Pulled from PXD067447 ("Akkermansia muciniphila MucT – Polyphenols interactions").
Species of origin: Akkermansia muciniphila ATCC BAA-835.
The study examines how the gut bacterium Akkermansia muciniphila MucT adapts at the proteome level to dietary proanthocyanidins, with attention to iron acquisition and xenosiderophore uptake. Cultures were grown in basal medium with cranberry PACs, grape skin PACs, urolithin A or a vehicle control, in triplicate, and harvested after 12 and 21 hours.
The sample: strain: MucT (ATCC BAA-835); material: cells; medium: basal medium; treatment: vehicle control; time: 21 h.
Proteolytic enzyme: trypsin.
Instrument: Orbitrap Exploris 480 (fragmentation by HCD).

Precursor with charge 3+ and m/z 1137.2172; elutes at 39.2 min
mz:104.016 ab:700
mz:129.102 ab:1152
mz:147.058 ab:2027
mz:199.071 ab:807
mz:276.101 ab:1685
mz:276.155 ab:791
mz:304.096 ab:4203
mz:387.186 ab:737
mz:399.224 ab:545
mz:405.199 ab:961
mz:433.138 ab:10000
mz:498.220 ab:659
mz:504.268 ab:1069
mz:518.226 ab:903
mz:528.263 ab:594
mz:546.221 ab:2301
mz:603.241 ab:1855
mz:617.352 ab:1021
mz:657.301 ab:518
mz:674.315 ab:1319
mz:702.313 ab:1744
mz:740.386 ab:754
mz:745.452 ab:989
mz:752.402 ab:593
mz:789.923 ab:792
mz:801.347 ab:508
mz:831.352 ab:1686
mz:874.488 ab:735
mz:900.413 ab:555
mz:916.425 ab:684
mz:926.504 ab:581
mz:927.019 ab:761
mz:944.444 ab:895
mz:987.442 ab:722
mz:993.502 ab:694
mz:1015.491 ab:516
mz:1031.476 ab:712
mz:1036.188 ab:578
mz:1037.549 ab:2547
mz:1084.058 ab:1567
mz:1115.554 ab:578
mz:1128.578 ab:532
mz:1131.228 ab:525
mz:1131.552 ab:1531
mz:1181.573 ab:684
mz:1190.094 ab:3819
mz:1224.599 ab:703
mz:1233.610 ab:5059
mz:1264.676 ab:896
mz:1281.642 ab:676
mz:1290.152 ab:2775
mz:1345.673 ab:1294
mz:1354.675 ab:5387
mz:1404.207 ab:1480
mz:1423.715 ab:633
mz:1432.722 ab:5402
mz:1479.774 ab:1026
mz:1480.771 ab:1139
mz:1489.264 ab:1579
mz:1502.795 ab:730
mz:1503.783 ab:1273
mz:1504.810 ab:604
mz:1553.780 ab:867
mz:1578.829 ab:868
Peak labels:
- y1-H2O+, 129.102
- a1+, 147.058
- a2+, 276.101
- y2+, 276.155
- b2+, 304.096
- y3-H2O+, 387.186
- int(ELGV), 399.224
- y3+, 405.199
- b3+, 433.138
- y4+, 504.268
- a4+, 518.226
- b4+, 546.221
- b5+, 603.241
- y5+, 617.352
- a6+, 674.315
- b6+, 702.313
- y12++, 740.386
- y6+, 745.452
- y13++, 789.923
- b7+, 831.352
- y7+, 874.488
- b8+, 944.444
- b9+, 1031.476
- y27+++, 1036.188
- y8+, 1037.549
- y18++, 1084.058
- p-H2O+++, 1131.228
- p-NH3+++, 1131.552
- y20-NH3++, 1181.573
- y20++, 1190.094
- y21-H2O++, 1224.599
- y21++, 1233.610
- y10+, 1264.676
- y22-NH3++, 1281.642
- y22++, 1290.152
- y23-H2O++, 1345.673
- y23++, 1354.675
- y24++, 1404.207
- y25-H2O++, 1423.715
- y25++, 1432.722
- y12+, 1479.774
- y12+ isotope, 1480.771
- y26++, 1489.264
- y27++, 1553.780
- y13+, 1578.829
Call: C(+71.04)EELGVEISPDMKDVDVSQQVYEKLVEEK
Est. probability: 0.75